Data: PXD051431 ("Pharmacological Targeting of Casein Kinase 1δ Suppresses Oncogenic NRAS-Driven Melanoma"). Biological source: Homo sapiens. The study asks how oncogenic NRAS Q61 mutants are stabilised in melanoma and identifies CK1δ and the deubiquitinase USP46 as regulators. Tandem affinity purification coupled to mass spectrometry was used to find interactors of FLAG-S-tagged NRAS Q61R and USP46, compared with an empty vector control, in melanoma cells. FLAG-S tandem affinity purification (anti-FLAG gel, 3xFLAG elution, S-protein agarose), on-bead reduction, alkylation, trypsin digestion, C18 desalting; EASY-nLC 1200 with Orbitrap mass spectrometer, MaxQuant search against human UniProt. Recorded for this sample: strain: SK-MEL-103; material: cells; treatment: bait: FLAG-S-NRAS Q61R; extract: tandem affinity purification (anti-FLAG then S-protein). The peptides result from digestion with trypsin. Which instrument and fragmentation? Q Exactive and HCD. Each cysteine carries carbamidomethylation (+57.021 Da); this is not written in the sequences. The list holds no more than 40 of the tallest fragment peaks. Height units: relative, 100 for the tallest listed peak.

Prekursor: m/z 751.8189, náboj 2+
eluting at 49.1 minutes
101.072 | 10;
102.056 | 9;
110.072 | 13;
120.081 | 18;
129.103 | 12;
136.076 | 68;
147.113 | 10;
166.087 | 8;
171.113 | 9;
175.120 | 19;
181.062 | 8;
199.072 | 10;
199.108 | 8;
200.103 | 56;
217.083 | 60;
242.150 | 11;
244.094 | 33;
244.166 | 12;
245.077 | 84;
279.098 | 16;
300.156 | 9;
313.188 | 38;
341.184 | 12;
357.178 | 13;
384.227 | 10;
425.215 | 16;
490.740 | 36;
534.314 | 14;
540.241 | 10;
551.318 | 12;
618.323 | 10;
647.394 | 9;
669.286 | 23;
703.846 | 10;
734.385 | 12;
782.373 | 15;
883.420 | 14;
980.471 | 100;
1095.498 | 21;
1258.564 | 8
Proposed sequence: DEYDPTIEDSYR 0.99
Mods: none; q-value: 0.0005; Observed mass: 1501.623 Da; Stretches of unproven order: D1-E2, S10-Y11
Explained peaks: y8 (980.471); b2 (245.077); imm. Y (136.076); a2 (217.083); y8 2+ (490.740); y5 (669.286); y9 (1095.498); y1 (175.120); y3 (425.215); internal YD (279.098); y6 (782.373); y7 (883.420); y4 (540.241); internal PT-CO (171.113); imm. E (102.056); y10 (1258.564); internal PT (199.108)